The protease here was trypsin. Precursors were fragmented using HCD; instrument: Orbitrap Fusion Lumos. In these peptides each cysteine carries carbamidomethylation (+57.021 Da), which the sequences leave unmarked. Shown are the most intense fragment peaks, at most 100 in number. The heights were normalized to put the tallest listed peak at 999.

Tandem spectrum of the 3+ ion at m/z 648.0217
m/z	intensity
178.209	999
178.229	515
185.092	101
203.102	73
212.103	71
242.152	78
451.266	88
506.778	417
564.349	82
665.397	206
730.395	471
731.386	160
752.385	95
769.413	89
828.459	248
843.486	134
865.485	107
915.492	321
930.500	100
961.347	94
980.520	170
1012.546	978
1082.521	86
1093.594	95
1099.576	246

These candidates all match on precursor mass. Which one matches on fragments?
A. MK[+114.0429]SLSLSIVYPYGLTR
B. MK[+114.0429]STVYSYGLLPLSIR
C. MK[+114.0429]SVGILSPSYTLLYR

(C)

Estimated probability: 99%
Annotation: 185.092 int SP, 451.266 y3, 506.778 y8^2+, 564.349 y4, 665.397 y5, 730.395 b6, 828.459 y6, 915.492 y7, 930.500 b8, 1012.546 y8, 1099.576 y9